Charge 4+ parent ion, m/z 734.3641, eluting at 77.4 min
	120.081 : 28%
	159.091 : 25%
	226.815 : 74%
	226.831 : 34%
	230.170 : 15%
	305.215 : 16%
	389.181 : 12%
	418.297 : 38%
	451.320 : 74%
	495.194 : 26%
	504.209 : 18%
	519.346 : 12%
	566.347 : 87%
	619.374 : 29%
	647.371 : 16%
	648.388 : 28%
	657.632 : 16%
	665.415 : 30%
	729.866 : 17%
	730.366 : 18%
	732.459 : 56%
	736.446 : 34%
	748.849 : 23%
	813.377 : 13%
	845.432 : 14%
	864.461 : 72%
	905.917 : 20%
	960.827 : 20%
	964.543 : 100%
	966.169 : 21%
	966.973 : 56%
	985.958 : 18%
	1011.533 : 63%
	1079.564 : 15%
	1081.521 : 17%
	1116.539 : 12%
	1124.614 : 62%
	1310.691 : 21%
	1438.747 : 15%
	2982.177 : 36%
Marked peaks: 451.320 is y1 +K(+304.21), 566.347 is y2 +D, 665.415 is y3 +V, 736.446 is y4 +A, 964.543 is y6 +PM, 748.849 is y10++, 905.917 is y12++ +WQ, 418.297 is b1 +(+304.21)-I, 519.346 is b2 +T, 648.388 is b3 +E, 864.461 is b5 +SE, 1011.533 is b6 +F, 1124.614 is b7 +L, 1310.691 is b8 +W, 1438.747 is b9 +Q, 845.432 is b11++ +HN, 985.958 is b13++ +QD(+37.96), 729.866 is parent-H2O++++, 120.081 is imm F, 159.091 is imm W, 305.215 is cleaved tag
Call: (+304.21)-ITESEFLWQHNQDPMAVDK(+304.21) with a potassium ion in place of a proton (+37.956 Da) (unlocalised)
ID confidence: probable, 90%
Other candidates: none found
Precursor neutral mass: 2933.427 Da

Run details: For digestion, trypsin was used. The mass spectrometer was Orbitrap Fusion Lumos.